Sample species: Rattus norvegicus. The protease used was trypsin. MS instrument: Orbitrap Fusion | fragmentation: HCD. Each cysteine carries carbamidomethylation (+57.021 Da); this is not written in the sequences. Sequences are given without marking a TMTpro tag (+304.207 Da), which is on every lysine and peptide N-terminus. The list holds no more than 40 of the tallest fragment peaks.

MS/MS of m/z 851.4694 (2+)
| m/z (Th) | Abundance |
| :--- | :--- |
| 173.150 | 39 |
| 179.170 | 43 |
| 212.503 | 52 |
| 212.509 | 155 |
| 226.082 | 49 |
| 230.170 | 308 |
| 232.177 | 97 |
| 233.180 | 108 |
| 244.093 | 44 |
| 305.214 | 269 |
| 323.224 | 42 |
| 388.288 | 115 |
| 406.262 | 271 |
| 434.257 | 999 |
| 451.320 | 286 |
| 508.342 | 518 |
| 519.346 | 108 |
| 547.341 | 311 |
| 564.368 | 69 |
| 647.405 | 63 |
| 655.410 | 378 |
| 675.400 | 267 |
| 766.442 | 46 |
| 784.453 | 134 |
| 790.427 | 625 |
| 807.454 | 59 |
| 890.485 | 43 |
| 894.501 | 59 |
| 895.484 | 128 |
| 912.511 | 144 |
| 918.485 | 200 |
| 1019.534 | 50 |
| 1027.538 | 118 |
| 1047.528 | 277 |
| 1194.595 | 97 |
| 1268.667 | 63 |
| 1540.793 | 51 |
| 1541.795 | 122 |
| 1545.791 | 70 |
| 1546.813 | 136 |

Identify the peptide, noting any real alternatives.
ELQDQEFGK
ID confidence: 0.99
Close rivals: none found

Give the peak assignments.
internal-QD 244.093
tag ion 305.214
a1+ 406.262
b1+ 434.257
y1+ 451.320
y2+ 508.342
a2+ 519.346
b2+ 547.341
a3+ 647.405
y3+ 655.410
b3+ 675.400
y4-H2O+ 766.442
y4+ 784.453
b4+ 790.427
a5+ 890.485
y5-H2O+ 894.501
y5-NH3+ 895.484
y5+ 912.511
b5+ 918.485
a6+ 1019.534
y6+ 1027.538
b6+ 1047.528
b7+ 1194.595